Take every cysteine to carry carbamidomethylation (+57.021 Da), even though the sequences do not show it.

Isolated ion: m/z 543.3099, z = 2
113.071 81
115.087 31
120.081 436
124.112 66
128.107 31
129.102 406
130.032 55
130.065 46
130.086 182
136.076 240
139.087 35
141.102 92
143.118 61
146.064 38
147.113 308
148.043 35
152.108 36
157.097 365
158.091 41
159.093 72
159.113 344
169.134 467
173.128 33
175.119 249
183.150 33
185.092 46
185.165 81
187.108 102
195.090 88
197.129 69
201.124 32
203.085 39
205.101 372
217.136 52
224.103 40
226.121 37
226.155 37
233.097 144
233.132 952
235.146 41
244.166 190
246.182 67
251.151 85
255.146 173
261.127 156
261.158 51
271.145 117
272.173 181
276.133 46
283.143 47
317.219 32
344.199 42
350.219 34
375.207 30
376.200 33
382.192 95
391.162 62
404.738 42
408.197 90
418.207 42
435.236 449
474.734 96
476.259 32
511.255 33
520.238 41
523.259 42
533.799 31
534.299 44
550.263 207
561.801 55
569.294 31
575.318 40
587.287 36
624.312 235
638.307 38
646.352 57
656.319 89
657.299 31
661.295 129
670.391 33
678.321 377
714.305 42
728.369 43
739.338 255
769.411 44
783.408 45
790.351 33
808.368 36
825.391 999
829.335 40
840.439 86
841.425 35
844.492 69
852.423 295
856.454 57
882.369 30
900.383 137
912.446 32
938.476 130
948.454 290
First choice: HGFINSLAVK (highly likely)
Mass error: +2.1 ppm
Share of listed intensity explained: 15%
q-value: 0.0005
Source protein: Large ribosomal subunit protein uL29m (A0A8R2AQS3)
Position in protein: 182-191
Protein's organism: Bombyx mori
Residues whose order the peaks leave open: H1-G2, F3-N5
Fragment matches: 120.081 (imm(F)), 129.102 (y1-H2O), 130.086 (y1-NH3), 147.113 (y1), 195.090 (b2), 246.182 (y2), 317.219 (y3), 376.200 (b7-H2O^2), 534.299 (prec-H2O^2), 569.294 (b5), 638.307 (b6-H2O), 656.319 (b6), 769.411 (b7), 840.439 (b8)
Apparently also in the isolation window: M[Oxidation]IFQDYPR [z=2] - 175.119 (y1), 261.127 (b2), 272.173 (y2), 408.197 (b3), 435.236 (y3), 550.263 (y4), 678.321 (y5), 825.391 (y6), 938.476 (y7)

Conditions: Sample origin: Bombyx mori. Conditions of this sample: material: whole animal; time: pupa, day 3 post-pupation; stage: pupa. Proteins were proteolysed with trypsin. Fragmentation by HCD; spectra measured on Orbitrap Exploris 480.